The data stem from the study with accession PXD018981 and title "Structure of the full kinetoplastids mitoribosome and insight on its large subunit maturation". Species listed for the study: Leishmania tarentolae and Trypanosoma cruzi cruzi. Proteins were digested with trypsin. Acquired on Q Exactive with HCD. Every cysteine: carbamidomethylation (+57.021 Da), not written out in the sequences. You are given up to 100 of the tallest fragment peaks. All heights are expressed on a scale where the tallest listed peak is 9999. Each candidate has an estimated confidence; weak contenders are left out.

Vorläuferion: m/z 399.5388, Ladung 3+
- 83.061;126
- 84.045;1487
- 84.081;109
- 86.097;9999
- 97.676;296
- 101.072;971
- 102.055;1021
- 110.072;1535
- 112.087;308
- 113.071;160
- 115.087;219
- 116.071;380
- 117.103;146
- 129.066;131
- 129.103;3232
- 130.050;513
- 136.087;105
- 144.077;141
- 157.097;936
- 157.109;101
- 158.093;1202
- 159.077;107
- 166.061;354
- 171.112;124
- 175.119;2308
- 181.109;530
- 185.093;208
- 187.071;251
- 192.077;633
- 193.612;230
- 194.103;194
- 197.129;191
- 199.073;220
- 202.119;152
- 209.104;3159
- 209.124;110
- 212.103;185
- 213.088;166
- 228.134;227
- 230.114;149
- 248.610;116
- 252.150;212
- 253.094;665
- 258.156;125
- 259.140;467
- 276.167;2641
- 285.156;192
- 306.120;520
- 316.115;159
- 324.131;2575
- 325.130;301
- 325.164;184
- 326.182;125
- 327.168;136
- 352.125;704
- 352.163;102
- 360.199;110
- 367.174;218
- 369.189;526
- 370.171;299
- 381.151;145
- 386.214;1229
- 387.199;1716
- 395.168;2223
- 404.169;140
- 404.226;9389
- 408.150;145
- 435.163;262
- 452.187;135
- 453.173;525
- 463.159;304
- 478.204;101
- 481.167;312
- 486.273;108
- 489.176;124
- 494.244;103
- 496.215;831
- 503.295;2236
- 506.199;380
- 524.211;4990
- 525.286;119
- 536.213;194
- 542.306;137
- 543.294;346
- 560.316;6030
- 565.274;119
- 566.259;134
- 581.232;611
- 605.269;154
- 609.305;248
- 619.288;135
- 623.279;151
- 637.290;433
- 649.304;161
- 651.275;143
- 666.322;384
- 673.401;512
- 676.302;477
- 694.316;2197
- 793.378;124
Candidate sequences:
1. AHDAELGVQTR (near certain, 99%)
Chemical formula: C49H81N17O18 | Calculated monoisotopic mass: 1195.5945 Da | Error: +0.0 ppm | Share of listed intensity explained: 87% | Bonds covered: 9 of 10 | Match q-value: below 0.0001 | Protein match: Dnaj-like protein (LtaPh_3011400, A0A640KMY6) | Residues: 132-142 | Residues whose order the peaks leave open: A1-H2
Identified fragments:
| m/z | ion |
|---|---|
| 175.119 | y(1) +R |
| 276.167 | y(2) +T |
| 404.226 | y(3) +Q |
| 503.295 | y(4) +V |
| 252.150 | y(4)++ |
| 560.316 | y(5) +G |
| 673.401 | y(6) +L |
| 209.104 | b(2) +AH |
| 324.131 | b(3) +D |
| 395.168 | b(4) +A |
| 524.211 | b(5) +E |
| 637.290 | b(6) +L |
| 694.316 | b(7) +G |
| 793.378 | b(8) +V |
| 157.109 | y(1)-H2O |
| 158.093 | y(1)-NH3 |
| 258.156 | y(2)-H2O |
| 259.140 | y(2)-NH3 |
| 386.214 | y(3)-H2O |
| 387.199 | y(3)-NH3 |
| 193.612 | y(3)-H2O++ |
| 194.103 | y(3)-NH3++ |
| 486.273 | y(4)-NH3 |
| 542.306 | y(5)-H2O |
| 543.294 | y(5)-NH3 |
| 306.120 | b(3)-H2O |
| 506.199 | b(5)-H2O |
| 619.288 | b(6)-H2O |
| 676.302 | b(7)-H2O |
| 181.109 | a(2) |
| 367.174 | a(4) |
| 496.215 | a(5) |
| 666.322 | a(7) |
| 129.103 | int(GV-CO) |
| 157.097 | int(GV) |
| 159.077 | int(DA-CO) |
| 171.112 | int(LG) |
| 187.071 | int(DA) |
| 202.119 | int(QT-CO) |
| 212.103 | int(QT-H2O) |
| 228.134 | int(VQ) |
| 230.114 | int(QT) |
| 253.094 | int(HD) |
| 285.156 | int(GVQ) |
| 316.115 | int(DAE) |
| 453.173 | int(HDAE) |
| 84.045 | Imm-E-H2O |
| 86.097 | Imm-L/I |
| 101.072 | Imm-Q |
| 102.055 | Imm-E |
| 110.072 | Imm-H |
| 112.087 | Imm-R-NH3 |